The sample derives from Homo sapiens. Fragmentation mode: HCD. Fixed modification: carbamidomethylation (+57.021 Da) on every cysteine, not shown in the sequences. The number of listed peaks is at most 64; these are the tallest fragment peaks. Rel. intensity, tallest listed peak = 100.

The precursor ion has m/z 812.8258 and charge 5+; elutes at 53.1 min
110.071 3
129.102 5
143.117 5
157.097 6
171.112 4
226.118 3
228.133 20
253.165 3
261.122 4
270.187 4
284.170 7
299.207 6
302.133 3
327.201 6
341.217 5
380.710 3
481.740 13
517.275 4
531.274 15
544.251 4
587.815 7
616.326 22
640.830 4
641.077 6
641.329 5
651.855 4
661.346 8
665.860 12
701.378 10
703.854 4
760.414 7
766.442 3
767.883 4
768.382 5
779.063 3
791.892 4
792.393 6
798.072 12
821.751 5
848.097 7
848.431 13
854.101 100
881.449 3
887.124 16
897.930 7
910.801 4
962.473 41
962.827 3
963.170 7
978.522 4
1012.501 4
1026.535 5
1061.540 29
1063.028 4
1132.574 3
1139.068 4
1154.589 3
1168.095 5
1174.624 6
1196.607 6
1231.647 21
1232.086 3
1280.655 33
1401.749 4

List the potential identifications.
LRPYMVSDVLGVAVPAGPLTTKPDYAGHQLQQIMEHK [near certain, 99%]

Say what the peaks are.
y2 (284.170); y4 (544.251); y8 (1026.535); y9 (1154.589); y13++ (791.892); y15++ (897.930); y17++ (1012.501); y18++ (1063.028); y20++ (1168.095); y20+++ (779.063); y21++ (1196.607); y21+++ (798.072); y22+++ (821.751); y23++ (1280.655); y23+++ (854.101); y24+++ (887.124); y25+++ (910.801); y27+++ (962.827); b5 (661.346); b6 (760.414); b6++ (380.710); b8 (962.473); b8++ (481.740); b9 (1061.540); b9++ (531.274); b10 (1174.624); b10++ (587.815); b11 (1231.647); b11++ (616.326); b12++ (665.860); b13 (1401.749); b13++ (701.378); y1-H2O (129.102); b2-NH3 (253.165); int. LG-CO (143.117); int. GV (157.097); int. LG (171.112); int. PAG (226.118); int. GVA (228.133); int. PY (261.122); int. VSD (302.133); int. TKP (327.201); int. LGVA (341.217); immonium H (110.071); y13++ 13C (792.393); y27+++ 13C (963.170)

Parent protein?
Snurportin-1 (SNUPN, O95149), residues 277 to 313.